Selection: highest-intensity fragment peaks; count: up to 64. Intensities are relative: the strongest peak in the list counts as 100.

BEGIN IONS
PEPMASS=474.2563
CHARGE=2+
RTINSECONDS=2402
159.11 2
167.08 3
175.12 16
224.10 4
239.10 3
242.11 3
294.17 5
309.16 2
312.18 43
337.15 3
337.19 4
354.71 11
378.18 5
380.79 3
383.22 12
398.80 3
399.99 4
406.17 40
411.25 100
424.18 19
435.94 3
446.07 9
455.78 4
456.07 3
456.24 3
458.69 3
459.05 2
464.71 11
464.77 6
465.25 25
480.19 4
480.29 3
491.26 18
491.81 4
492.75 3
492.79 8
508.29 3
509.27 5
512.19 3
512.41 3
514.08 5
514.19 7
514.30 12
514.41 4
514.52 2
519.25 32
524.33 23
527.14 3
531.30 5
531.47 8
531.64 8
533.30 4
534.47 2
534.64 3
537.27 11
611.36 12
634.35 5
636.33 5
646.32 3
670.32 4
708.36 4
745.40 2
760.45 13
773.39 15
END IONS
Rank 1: AAPPAEVHR
Probability correct: 65%
Neutral mass: 946.498 Da
Assignments: 175.12 -> y1, 294.17 -> y2-H2O, 312.18 -> y2, 337.19 -> b4, 411.25 -> y3, 465.25 -> precursor-H2O 2+, 519.25 -> b6-H2O, 537.27 -> b6, 636.33 -> b7, 745.40 -> a8, 773.39 -> b8

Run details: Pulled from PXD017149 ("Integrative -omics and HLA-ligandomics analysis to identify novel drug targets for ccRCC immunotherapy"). Species sampled: Homo sapiens. HLA class I (W6/32) and class II (Tü39, L243) peptide complexes immunoaffinity purified from tissue; peptides analysed by reversed-phase nanoLC-MS/MS on LTQ Orbitrap, five technical replicates per sample; Proteome Discoverer search, unspecific cleavage, 5% FDR. Sample details: material: tumor tissue; clinical group: clear cell renal cell carcinoma; extract: HLA class I peptides (W6/32 immunoprecipitation). The peptides were not produced by a protease digestion step. The peptide ions were fragmented by CID; the mass spectrometer was LTQ Orbitrap.